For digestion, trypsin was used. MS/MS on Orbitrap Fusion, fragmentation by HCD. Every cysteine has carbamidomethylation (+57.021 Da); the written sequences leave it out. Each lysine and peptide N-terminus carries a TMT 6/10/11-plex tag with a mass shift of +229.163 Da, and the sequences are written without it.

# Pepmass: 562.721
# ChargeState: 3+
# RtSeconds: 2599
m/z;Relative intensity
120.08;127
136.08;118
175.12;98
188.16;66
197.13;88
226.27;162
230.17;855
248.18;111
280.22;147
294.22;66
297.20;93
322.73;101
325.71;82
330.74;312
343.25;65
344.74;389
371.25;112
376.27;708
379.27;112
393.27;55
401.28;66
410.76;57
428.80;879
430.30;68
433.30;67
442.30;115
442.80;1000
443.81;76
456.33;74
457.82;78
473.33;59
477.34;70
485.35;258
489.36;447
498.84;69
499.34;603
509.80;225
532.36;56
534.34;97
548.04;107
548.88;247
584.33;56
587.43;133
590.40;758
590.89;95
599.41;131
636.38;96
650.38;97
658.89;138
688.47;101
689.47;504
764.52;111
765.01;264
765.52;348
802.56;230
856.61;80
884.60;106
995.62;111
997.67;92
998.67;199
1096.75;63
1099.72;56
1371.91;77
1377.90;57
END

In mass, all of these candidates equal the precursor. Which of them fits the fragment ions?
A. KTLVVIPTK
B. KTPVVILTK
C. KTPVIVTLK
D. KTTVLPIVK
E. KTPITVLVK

KTPVIVTLK, labeled C. b and y ions that find a matching peak: 8 for A, 14 for B, 19 for C, 7 for D and 8 for E.

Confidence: 99%
Assigned peaks: y1 at 376.27 | y2 at 489.36 | y3 at 590.40 | y4 at 689.47 | y5 at 802.56 | y7 at 998.67 | y8 at 1099.72 | b1 at 587.43 | b1 2+ at 294.22 | b2 at 688.47 | b2 2+ at 344.74 | b3 2+ at 393.27 | b4 at 884.60 | b4 2+ at 442.80 | b5 at 997.67 | b5 2+ at 499.34 | b6 at 1096.75 | b6 2+ at 548.88 | b7 2+ at 599.41 | b7-NH3 2+ at 590.89 | internal-PV at 197.13 | intact tag at 230.17